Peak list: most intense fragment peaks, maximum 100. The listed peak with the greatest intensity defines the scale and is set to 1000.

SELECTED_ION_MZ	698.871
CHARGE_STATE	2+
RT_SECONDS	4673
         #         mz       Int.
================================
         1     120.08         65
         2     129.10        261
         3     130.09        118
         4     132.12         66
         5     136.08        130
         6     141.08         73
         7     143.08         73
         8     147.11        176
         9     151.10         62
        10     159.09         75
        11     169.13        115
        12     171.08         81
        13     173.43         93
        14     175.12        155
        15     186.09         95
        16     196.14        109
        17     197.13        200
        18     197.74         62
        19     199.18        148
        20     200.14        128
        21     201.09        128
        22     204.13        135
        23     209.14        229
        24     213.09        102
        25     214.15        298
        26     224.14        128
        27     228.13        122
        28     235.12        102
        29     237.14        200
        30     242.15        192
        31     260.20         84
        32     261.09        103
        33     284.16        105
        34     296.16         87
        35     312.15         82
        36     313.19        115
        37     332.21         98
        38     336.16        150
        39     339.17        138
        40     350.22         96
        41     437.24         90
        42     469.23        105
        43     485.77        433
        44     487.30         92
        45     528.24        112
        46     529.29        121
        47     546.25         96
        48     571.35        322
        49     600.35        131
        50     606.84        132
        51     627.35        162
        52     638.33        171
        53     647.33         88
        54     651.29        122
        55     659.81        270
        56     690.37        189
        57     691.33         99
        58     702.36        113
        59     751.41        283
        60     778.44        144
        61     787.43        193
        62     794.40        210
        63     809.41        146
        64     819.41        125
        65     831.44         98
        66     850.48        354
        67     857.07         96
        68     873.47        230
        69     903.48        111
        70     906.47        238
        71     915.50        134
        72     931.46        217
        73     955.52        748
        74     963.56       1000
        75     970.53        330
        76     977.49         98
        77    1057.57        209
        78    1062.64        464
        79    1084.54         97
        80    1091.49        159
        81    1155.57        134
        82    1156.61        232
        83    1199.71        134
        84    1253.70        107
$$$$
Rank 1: QLAEPASEPDVLK, probability 99%
Calculated monoisotopic mass: 1395.7246 Da
Backbone bonds with an ion: 7 of 12
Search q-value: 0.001
Protein match: MAX gene-associated protein (MGA, Q8IWI9)
Protein positions: 2915-2927
Taxon: Homo sapiens
Order not shown by the fragments: Q1-L2, P5-A6, S7-E8, P9-V11
Matched peaks: 955.52 = y9 | 571.35 = y5 | 214.15 = a2 | 129.10 = y1-H2O | 787.43 = y7 | 242.15 = b2 | 147.11 = y1 | 1155.57 = y11 | 224.14 = b2-H2O | 130.09 = y1-NH3 | 313.19 = b3 | 1084.54 = y10 | 296.16 = b3-NH3 | 260.20 = y2

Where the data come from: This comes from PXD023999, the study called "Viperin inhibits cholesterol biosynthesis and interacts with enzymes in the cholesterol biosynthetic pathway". The origin of the sample is Homo sapiens. Conditions of this sample: strain: HEK293T; material: cells; genotype: 3x-FLAG-viperin overexpression; treatment: anti-FLAG pull-down; extract: anti-FLAG immunoprecipitation. Digestion was done with trypsin. The spectra come from Orbitrap Fusion, and fragmentation was by HCD.